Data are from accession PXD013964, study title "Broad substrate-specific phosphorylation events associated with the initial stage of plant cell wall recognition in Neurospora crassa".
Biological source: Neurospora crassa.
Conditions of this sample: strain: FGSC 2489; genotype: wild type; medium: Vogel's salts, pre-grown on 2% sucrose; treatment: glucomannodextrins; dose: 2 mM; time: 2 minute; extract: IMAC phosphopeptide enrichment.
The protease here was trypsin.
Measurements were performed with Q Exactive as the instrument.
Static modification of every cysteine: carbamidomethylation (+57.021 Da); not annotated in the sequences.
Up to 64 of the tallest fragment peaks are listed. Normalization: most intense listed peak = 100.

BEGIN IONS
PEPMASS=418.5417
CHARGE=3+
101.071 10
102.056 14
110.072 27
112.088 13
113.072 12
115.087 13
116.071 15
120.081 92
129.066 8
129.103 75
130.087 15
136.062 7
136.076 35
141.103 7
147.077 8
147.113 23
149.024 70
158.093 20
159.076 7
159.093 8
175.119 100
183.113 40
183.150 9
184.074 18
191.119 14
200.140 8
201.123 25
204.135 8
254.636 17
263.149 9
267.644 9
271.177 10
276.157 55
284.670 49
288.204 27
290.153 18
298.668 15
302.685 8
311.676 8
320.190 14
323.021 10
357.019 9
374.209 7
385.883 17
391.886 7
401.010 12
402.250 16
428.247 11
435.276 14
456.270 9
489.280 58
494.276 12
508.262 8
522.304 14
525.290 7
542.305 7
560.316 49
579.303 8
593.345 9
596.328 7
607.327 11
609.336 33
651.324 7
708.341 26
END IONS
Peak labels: y1 (175.12), y2 (288.20), y3 (402.25), y4 (489.28), y5 (560.32), b4 (456.27), y1-NH3 (158.09), y2-NH3 (271.18), y5-H2O (542.31), b5-H3PO4 (525.29), b5-H3PO4 2+ (263.15), b6-H3PO4 (596.33), b6-H3PO4 2+ (298.67), parent-H3PO4 3+ (385.88), Imm-R-NH3 (112.09)
Best match: KRGNS[Phospho]AASNLR 0.99
Precursor error: -0.4 ppm; Matched intensity: 28%